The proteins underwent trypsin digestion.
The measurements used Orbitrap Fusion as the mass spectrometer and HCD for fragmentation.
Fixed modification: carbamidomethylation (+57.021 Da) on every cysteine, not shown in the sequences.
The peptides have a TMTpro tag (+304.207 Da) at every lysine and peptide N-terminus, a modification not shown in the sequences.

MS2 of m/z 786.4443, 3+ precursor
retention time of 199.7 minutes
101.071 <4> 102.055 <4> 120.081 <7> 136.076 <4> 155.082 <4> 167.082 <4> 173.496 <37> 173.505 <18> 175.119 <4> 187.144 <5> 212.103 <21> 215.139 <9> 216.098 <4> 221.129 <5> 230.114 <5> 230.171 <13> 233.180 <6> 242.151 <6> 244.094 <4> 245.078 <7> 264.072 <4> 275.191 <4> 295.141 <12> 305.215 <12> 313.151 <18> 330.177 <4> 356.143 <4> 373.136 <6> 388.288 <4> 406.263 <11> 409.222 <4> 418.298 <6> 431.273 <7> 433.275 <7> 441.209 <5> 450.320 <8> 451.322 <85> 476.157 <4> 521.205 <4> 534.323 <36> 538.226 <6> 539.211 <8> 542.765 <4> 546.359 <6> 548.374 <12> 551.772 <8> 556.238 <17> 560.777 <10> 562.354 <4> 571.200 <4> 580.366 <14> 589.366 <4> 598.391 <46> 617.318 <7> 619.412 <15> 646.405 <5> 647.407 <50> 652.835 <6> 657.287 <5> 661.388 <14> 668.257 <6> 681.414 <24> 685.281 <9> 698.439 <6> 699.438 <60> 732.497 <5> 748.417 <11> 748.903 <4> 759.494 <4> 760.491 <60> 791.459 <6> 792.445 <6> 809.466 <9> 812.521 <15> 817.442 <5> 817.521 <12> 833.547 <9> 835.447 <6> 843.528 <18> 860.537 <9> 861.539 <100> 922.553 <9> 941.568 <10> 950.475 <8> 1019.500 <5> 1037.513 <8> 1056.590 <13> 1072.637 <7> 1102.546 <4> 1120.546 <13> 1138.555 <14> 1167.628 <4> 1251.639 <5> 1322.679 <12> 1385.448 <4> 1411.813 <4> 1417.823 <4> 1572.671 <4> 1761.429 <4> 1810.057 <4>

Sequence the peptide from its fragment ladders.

Precursor m/z 786.4443 at 3+ works out to 2356.311 Da neutral mass.

Start at 19.018 (water plus a proton) and follow the y series from the C-terminus:
y1 451.322: +432.304 = K(+304.21)
y2 598.391: +147.069 = F
y3 699.438: +101.047 = T
y4 812.521: +113.083 = L/I
y5 941.568: +129.047 = E
y6 1056.590: +115.022 = D
Delta mass, final y ion to intact peptide (MH+): 1300.73 = a gap, left open

With a proton (1.007) as the starting point, the b ladder from the N-terminus reads:
b1 406.263: +405.256 = T with the terminal +304.21
b2 534.323: +128.060 = Q
b3 647.407: +113.084 = L/I
b4 760.491: +113.084 = L/I
b5 861.539: +101.048 = T
b7 1072.637: +211.098 = tentatively N + P, order unknown

Across the two ladders, b 1072.637 to the complement of y 1056.590: 229.10 = tentatively Q + T, order unknown

These singly charged ions give only part of the sequence: TQLLT[gap 211.098][gap 229.10]DELTFK. Read L as L or I.

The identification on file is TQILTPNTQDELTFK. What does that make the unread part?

211.098: PN, 211.096 by calculation
229.10: TQ, 229.106 by calculation
Whole peptide: calculated 2356.314 Da, measured 2356.311.

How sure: firm, 99%
Ion assignments: immonium Q 101.071; immonium E 102.055; immonium F 120.081; internal LT-CO 187.144; internal PN 212.103; internal LT 215.139; internal NT 216.098; internal TQ 230.114; internal QI 242.151; internal QD 244.094; internal DE 245.078; internal TPN-H2O 295.141; whole tag 305.215; internal TPN 313.151; internal QDE 373.136; b1 406.263; internal PNTQ 441.209; y1 451.322; b2 534.323; internal PNTQD 556.238; y2 598.391; a3 619.412; b3 647.407; internal PNTQDE 685.281; y3 699.438; a4 732.497; y10++ 748.903; b4 760.491; y4 812.521; a5 833.547; b5-H2O 843.528; b5 861.539; y5 941.568; y6 1056.590; b7 1072.637; y7-NH3 1167.628